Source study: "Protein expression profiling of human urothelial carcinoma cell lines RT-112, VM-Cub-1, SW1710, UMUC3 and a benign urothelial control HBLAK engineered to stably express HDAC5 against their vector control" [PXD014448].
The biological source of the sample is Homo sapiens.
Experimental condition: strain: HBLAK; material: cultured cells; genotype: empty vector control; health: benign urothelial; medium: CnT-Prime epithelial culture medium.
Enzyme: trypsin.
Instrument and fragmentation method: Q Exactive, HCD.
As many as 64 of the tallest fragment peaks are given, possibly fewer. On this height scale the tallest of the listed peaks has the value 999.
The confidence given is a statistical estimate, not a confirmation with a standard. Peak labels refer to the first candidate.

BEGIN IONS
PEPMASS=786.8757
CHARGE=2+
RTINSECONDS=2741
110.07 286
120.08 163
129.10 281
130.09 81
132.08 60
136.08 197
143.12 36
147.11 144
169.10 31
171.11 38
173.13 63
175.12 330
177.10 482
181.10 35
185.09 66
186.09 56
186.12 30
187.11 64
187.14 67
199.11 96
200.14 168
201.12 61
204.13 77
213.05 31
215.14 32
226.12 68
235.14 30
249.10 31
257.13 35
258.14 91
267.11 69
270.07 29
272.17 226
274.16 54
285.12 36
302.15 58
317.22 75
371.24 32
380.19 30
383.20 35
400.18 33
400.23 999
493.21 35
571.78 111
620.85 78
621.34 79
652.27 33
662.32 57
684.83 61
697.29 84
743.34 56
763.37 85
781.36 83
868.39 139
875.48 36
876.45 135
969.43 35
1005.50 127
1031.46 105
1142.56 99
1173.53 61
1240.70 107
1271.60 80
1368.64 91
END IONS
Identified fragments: 175.12: y_1 | 400.23: y_3 | 662.32: y_5 | 763.37: y_6 | 876.45: y_7 | 1005.50: y_8 | 1142.56: y_9 | 571.78: y_9 2+ | 1271.60: y_10 | 1368.64: y_11 | 684.83: y_11 2+ | 302.15: b_2 | 697.29: b_5 | 1173.53: b_9 | 383.20: y_3-NH3 | 177.10: a_1 | 274.16: a_2 | 187.14: int. LT-CO | 215.14: int. LT | 226.12: int. PQ | 249.10: int. EH-H2O | 267.11: int. EH | 380.19: int. HEL | 493.21: int. PEHE | 110.07: H immonium | 120.08: F immonium
Interpretation: (+57.02)-FPEHELTFDPQR
Probability: 0.85
Mods: carbamidomethylation on the N-terminus
Formula: C71H101N19O22
Bonds covered: 9 of 11
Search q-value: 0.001
Precursor neutral mass: 1571.737 Da